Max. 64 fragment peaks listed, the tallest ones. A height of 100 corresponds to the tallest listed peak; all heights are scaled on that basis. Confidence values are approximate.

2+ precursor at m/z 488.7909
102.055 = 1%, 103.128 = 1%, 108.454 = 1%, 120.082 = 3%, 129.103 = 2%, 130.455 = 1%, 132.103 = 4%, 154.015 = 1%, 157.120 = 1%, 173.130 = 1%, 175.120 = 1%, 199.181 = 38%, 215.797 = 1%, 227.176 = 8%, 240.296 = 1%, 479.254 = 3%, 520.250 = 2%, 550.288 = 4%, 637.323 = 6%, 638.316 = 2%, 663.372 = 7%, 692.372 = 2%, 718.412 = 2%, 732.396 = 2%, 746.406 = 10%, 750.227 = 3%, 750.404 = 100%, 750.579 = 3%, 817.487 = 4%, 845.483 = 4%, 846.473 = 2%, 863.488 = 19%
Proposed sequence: IISLAPEVI + a sodium ion in place of a proton (+21.982 Da) (site open), 0.90
Source protein: Large ribosomal subunit protein uL14 (rplN, A0A8S0WWB0) | Location: 114-122 | Protein's organism: Acididesulfobacillus acetoxydans
Ions assigned: y7+ at 750.40 | a2+ at 199.18 | y8+ at 863.49 | b7+ at 746.41 | b2+ at 227.18 | y6+ at 663.37 | b8+ at 845.48 | y1+ at 132.10 | y5+ at 550.29 | a8+ at 817.49 | y4+ at 479.25 | a7+ at 718.41 | y7-H2O+ at 732.40

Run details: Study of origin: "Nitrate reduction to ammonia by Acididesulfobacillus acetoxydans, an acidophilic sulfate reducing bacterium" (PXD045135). The origin of the sample is Acididesulfobacillus acetoxydans. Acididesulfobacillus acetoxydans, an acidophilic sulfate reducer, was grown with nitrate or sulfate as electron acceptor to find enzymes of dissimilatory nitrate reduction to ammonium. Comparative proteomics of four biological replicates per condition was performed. Experimental condition: strain: DSM 29876; material: cells; medium: anoxic basal medium with glycerol and yeast extract; time: mid-exponential phase; treatment: nitrate as electron acceptor (20 mM nitrate). Peptides were produced with trypsin as the protease. Measured on Orbitrap Exploris 480 (HCD).